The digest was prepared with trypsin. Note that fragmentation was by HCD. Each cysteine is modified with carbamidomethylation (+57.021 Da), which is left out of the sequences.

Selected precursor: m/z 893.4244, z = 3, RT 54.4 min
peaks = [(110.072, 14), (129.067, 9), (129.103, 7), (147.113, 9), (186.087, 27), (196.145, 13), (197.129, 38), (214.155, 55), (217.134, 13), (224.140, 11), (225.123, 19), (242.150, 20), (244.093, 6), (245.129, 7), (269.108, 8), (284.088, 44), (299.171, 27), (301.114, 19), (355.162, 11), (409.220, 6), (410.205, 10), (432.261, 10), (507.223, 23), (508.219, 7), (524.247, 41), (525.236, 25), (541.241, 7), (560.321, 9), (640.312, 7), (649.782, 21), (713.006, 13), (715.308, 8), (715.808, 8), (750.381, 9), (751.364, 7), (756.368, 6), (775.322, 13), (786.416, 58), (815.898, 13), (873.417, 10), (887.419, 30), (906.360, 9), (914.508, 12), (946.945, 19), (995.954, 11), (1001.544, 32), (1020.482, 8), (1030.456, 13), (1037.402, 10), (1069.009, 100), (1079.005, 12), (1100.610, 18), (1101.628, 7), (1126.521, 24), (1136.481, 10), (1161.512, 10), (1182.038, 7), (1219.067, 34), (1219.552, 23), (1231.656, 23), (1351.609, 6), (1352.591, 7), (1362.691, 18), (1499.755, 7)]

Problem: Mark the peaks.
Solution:
m/z 110.072: H immonium
m/z 129.103: y1-18
m/z 147.113: y1
m/z 186.087: internal GQ
m/z 214.155: a2
m/z 217.134: internal PF-28
m/z 224.140: b2-18
m/z 225.123: b2-17
m/z 242.150: b2
m/z 244.093: internal QD
m/z 245.129: internal PF
m/z 269.108: internal MH
m/z 299.171: b3
m/z 301.114: internal GQD
m/z 355.162: internal PEQ
m/z 409.220: b4-18
m/z 410.205: b4-17
m/z 432.261: y3
m/z 507.223: internal DPFF
m/z 524.247: b5-18
m/z 525.236: b5-17
m/z 541.241: internal PEQW
m/z 560.321: y4
m/z 640.312: internal PEQWV
m/z 649.782: b11-18^2+
m/z 715.308: b12-18^2+
m/z 715.808: b12-18^2+ M+1
m/z 750.381: y12^2+
m/z 775.322: internal PFFDMH
m/z 786.416: y6
m/z 815.898: y13^2+
m/z 873.417: y14^2+
m/z 887.419: parent-18^3+
m/z 914.508: y7
m/z 1001.544: y8
m/z 1020.482: y16^2+
m/z 1030.456: b9-18
m/z 1069.009: y17^2+
m/z 1100.610: y9
m/z 1126.521: y18^2+
m/z 1161.512: b10-18
m/z 1182.038: y19-17^2+
m/z 1219.067: y20^2+
m/z 1231.656: y10
m/z 1362.691: y11
m/z 1499.755: y12

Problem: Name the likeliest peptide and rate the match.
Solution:
#1 QLGQDPFFDMHMMVSKPEQWVK [very strong]